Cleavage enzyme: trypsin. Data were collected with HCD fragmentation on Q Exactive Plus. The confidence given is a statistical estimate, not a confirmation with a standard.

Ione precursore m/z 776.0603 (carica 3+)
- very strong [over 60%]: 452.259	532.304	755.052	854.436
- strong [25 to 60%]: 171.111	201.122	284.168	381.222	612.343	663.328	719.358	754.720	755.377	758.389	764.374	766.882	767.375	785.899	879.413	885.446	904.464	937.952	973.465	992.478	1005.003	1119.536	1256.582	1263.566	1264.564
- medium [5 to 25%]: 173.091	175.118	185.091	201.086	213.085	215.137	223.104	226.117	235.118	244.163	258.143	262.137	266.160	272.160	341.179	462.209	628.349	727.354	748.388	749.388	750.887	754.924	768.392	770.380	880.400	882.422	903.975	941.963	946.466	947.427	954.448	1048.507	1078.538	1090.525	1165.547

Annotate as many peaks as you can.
{"284.168": "y2", "381.222": "y3", "452.259": "y4", "532.304": "y9++", "785.899": "y14++", "854.436": "y15++", "903.975": "y16++", "1005.003": "y18++", "1078.538": "y19++", "719.358": "y19+++", "171.111": "b2", "1263.566": "b12", "937.952": "b17++", "973.465": "b18++", "1090.525": "b20++", "266.160": "y2-H2O", "754.720": "precursor-CH4SO+++", "770.380": "precursor-NH3+++", "755.052": "precursor-CH4SO+++ isotope", "1264.564": "b12 isotope"}

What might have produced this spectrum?
1) GLM(ox)TTVHAYTGDQRLVDAPHK (confident, 99%)